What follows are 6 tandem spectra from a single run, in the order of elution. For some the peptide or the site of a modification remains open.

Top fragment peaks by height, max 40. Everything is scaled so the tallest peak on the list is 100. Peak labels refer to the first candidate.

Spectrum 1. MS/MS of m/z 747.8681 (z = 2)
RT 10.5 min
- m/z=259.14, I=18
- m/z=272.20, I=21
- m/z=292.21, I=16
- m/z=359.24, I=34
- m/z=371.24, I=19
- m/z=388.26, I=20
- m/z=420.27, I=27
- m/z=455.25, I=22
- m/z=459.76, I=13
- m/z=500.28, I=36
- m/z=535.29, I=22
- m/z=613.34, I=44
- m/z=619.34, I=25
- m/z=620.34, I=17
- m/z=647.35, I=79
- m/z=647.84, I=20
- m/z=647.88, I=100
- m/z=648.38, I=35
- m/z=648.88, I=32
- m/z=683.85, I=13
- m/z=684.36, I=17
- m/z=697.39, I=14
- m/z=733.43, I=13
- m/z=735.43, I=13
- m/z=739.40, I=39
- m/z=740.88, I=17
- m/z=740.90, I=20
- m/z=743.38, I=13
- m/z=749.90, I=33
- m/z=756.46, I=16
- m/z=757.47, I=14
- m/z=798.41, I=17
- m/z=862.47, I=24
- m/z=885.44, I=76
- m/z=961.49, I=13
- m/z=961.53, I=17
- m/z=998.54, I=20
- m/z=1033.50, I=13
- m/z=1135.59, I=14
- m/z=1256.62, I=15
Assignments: {"648.38": "y6", "683.85": "y12++", "292.21": "b2", "420.27": "b3", "535.29": "b4", "459.76": "b8++", "1033.50": "b9"}
Shortlist:
  KYQDPSQADAIMK | favoured
Precursor neutral mass: 1493.722 Da

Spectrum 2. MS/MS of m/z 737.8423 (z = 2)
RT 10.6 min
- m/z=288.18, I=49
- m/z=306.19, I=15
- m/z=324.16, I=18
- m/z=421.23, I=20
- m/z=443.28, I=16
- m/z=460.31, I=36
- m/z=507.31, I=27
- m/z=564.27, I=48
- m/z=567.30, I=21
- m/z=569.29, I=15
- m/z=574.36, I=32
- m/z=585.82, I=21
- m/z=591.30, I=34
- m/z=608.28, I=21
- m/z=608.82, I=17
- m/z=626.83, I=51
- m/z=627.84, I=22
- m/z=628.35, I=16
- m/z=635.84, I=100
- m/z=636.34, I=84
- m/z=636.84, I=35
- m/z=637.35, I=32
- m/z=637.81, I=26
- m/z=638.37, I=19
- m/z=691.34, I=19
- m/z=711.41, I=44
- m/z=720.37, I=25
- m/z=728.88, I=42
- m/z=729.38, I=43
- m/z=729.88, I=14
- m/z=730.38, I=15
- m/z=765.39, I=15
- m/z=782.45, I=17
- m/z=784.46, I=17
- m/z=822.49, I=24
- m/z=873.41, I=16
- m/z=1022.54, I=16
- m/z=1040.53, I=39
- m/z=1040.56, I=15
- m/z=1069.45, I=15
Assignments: {"460.31": "y4", "574.36": "y5", "711.41": "y6", "782.45": "y7", "1040.53": "y9", "635.84": "y11++", "306.19": "b3", "564.27": "b5", "443.28": "y4-NH3", "765.39": "y7-NH3", "1022.54": "y9-H2O", "288.18": "b3-H2O", "1069.45": "b10-NH3", "873.41": "a8", "728.88": "parent-H2O++"}
Shortlist:
  GFTEEEAHNALEK | secure
Precursor neutral mass: 1473.670 Da
Cleavage: one end was not made by the enzyme

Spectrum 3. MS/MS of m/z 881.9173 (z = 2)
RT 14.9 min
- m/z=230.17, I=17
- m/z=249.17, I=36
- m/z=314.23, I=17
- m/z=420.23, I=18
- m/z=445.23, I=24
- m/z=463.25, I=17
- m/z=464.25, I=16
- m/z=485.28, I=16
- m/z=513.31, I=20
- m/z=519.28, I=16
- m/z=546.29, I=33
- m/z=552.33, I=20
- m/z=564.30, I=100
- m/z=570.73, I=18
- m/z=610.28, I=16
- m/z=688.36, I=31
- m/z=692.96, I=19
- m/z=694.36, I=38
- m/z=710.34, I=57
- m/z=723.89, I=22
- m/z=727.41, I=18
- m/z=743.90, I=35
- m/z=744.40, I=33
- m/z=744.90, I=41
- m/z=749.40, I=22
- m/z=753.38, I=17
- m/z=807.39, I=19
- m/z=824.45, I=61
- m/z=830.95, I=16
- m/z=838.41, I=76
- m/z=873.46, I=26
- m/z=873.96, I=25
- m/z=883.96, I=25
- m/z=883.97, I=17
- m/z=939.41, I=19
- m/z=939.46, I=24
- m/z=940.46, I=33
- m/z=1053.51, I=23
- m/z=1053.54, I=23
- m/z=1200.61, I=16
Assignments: {"710.34": "y6", "838.41": "y7", "939.46": "y8", "743.90": "y12++", "463.25": "b3", "564.30": "b4", "824.45": "b6", "1053.54": "b8", "445.23": "b3-H2O", "546.29": "b4-H2O", "694.36": "b5-NH3", "807.39": "b6-NH3", "249.17": "a2"}
Shortlist:
  FEK[Carboxymethyl]TFITQGAYEDR | uncertain
Precursor neutral mass: 1761.820 Da

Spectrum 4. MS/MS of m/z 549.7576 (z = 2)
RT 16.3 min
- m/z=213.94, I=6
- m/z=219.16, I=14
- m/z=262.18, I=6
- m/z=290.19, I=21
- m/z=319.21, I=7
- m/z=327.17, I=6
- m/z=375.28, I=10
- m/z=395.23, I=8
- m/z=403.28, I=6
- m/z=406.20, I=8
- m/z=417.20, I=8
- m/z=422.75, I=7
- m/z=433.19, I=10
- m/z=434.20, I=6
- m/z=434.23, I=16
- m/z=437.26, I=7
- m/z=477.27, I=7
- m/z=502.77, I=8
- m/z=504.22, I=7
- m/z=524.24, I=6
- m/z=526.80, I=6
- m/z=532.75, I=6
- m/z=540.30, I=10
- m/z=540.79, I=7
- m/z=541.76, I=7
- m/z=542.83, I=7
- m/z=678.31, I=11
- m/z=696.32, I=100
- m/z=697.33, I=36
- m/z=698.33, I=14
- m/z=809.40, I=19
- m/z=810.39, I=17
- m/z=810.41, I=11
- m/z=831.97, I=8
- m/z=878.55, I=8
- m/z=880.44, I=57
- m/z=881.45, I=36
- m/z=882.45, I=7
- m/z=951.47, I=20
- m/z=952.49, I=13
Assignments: {"319.21": "y3", "434.23": "y4", "696.32": "y6", "809.40": "y7", "880.44": "y8", "951.47": "y9", "219.16": "b2", "290.19": "b3", "403.28": "b4", "952.49": "b9", "417.20": "y4-NH3", "678.31": "y6-H2O", "375.28": "a4", "540.79": "parent-H2O++", "697.33": "y6 isotope", "881.45": "y8 isotope"}
Shortlist:
  FAAIFDN[Deamidated]GDK | secure
Precursor neutral mass: 1097.501 Da

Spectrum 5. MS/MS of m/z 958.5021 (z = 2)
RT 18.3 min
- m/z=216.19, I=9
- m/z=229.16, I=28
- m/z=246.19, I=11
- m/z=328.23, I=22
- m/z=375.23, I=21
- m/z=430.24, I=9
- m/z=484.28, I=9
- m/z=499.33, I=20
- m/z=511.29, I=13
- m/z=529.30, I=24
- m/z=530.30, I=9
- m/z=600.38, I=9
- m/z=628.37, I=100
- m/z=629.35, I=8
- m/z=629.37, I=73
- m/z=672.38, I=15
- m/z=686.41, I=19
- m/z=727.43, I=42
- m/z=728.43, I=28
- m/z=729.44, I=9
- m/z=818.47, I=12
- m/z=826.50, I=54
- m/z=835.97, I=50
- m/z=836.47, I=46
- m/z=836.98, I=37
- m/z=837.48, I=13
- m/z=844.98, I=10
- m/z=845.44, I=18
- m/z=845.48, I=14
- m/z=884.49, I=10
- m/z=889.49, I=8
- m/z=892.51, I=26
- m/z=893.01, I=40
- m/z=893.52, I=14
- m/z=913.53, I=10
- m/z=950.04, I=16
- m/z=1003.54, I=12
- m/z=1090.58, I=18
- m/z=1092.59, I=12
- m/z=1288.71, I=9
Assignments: {"246.19": "y2", "375.23": "y3", "818.47": "y7", "889.49": "y8", "1003.54": "y9", "1090.58": "y10", "1288.71": "y12", "229.16": "b2", "328.23": "b3", "529.30": "b6", "628.37": "b7", "727.43": "b8", "826.50": "b9", "913.53": "b10", "835.97": "b17++", "511.29": "b6-H2O", "600.38": "a7", "530.30": "b6 isotope", "629.35": "b7 isotope"}
Shortlist:
  DLVSGGVVVSNASDKIEIN | secure
Precursor neutral mass: 1914.990 Da
Cleavage: one end was not made by the enzyme

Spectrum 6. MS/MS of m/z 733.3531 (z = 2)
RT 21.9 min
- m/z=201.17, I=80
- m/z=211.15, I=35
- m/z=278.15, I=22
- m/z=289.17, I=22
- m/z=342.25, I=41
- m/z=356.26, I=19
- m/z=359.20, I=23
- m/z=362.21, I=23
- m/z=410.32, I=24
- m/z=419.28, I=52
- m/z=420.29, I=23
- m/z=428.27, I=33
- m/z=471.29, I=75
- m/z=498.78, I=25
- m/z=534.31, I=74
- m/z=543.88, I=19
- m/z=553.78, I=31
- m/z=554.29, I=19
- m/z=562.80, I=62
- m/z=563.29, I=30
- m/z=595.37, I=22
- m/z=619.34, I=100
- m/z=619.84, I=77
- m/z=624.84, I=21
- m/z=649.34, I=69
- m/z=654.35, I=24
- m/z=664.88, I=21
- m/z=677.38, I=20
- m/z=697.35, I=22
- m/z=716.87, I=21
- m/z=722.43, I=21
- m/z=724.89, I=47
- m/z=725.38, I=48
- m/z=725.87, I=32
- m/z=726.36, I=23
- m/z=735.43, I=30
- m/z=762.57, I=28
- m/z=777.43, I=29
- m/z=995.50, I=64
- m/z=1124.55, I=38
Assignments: {"419.28": "y3", "534.31": "y4", "649.34": "y5", "777.43": "y6", "995.50": "y8", "1124.55": "y9", "562.80": "y9++", "619.34": "y10++", "342.25": "b3", "471.29": "b4", "289.17": "y2-NH3", "211.15": "b2-H2O", "201.17": "a2"}
Shortlist:
  DLIESMKDDIMR | secure
Precursor neutral mass: 1464.692 Da
Cleavage: one end was not made by the enzyme

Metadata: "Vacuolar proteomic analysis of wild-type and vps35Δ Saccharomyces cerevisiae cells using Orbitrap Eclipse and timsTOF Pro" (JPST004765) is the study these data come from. Sample origin: Saccharomyces cerevisiae. Label-free proteomics of vacuoles isolated from wild-type and vps35Δ (retromer-deficient) Saccharomyces cerevisiae BY4741 cells harvested at stationary phase. The aim is to identify retromer cargoes that accumulate on vacuoles when retromer fails and that promote vacuolar membrane curvature linked to lipid droplet degradation. Conditions of this sample: strain: BY4741; material: isolated vacuoles; genotype: vps35 deletion; time: stationary phase. For digestion, trypsin was used. Fragment masses are of low resolution, good to about 0.5 m/z.